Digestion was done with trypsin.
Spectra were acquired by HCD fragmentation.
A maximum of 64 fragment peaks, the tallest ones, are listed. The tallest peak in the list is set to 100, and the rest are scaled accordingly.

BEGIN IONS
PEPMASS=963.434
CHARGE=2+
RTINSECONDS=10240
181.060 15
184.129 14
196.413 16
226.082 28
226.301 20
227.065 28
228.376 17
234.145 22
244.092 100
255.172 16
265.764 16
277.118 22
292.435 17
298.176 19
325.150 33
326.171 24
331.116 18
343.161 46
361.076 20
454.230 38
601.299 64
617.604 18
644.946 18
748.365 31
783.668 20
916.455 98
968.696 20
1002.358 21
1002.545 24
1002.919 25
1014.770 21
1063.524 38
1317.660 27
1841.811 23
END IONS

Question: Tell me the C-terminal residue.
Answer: K = lysine.

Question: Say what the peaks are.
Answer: 234.145 y(2); 454.230 y(4); 601.299 y(5); 748.365 y(6); 916.455 y(8); 1063.524 y(9); 244.092 b(2); 343.161 b(3); 226.082 b(2)-H2O; 227.065 b(2)-NH3; 325.150 b(3)-H2O; 277.118 internal-FE

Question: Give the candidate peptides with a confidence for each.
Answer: QDVFEEDFPAFFGYSK
Confidence in the match: 99%
Could also be: none close